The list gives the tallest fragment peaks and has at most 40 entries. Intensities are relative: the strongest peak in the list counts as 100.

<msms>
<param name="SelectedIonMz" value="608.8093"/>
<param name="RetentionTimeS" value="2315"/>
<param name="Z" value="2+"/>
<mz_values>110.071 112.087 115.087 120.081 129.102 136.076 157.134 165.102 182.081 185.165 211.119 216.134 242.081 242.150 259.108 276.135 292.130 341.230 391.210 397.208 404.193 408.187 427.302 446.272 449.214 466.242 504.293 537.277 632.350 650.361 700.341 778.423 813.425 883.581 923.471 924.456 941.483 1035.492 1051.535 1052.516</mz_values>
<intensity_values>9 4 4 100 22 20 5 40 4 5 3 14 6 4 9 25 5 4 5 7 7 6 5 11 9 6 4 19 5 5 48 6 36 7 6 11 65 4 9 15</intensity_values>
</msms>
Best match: FQQIYARQY
ID confidence: near certain, 99%
Modifications: none | Monoisotopic mass: 1215.6037 Da | Error: +0.3 ppm | Share of listed intensity explained: 68% | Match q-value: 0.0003 | Species: Homo sapiens | Observed mass: 1215.604 Da
Annotated peaks:
  112.09 immonium R-NH3
  120.08 immonium F
  136.08 immonium Y
  182.08 y(1)+
  242.15 int QI
  259.11 b(2)-NH3+
  276.14 b(2)+
  292.13 y(2)-H2O+
  391.21 int YAR
  404.19 b(3)+
  449.21 y(3)-NH3+
  466.24 y(3)+
  504.29 int IYAR
  537.28 y(4)+
  700.34 y(5)+
  813.43 y(6)+
  924.46 y(7)-NH3+
  941.48 y(7)+
  1052.52 y(8)-NH3+

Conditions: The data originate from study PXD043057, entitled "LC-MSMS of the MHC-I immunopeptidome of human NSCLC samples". The analysed material came from Homo sapiens. Conditions of this sample: material: lung tumor tissue; clinical group: non-small cell lung carcinoma; extract: MHC class I immunoprecipitation (W6/32), eluted peptides. Protease treatment was omitted before the peptides were measured. The data come from orbitrap.